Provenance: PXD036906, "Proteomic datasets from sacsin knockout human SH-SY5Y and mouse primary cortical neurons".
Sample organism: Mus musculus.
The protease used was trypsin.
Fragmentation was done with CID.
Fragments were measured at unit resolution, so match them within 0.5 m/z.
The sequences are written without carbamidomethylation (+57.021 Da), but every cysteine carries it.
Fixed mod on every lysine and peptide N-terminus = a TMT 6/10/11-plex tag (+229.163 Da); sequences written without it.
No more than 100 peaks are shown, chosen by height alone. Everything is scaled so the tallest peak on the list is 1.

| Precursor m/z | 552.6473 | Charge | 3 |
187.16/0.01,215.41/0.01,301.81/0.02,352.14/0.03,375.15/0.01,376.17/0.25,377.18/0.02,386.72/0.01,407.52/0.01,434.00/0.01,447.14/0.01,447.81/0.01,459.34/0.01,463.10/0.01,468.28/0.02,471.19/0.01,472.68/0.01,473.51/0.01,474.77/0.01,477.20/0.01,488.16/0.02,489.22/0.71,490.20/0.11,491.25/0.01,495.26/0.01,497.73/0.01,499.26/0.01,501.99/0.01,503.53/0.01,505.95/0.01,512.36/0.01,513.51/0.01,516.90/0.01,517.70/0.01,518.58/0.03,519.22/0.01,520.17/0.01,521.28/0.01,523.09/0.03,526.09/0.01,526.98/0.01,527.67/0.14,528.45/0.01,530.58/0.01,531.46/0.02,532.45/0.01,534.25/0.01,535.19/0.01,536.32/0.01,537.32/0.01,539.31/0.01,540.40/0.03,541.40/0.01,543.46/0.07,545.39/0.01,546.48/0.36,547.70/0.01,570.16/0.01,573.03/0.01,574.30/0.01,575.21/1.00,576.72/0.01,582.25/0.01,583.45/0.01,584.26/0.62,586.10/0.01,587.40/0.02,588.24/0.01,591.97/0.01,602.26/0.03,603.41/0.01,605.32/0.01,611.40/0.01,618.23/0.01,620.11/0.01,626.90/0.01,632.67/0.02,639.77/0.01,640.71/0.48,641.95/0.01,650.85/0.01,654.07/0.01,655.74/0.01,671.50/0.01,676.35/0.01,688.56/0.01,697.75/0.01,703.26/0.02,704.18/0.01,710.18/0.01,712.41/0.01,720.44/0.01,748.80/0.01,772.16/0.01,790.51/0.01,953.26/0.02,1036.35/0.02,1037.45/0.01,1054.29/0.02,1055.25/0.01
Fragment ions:
376.17	y1
489.22	y2
953.26	b6
1054.29	b7
640.71	b9^2+
575.21	b8-H2O^2+
527.67	y7^2+ or b7^2+
584.26	b8^2+ or y3-H2O
546.48	parent-H2O^3+
377.18	y1 13C
490.20	y2 13C
1055.25	b7 13C
Proposed sequence: DQETSYTIIK (confidence 0.99)
Mods: only the fixed ones
Theoretical neutral mass: 1654.9183 Da
Precursor mass error: +1.0 ppm
Intensity explained: 82%
Backbone bonds with an ion: 4 of 9
Stretches of unproven order: D1-Y6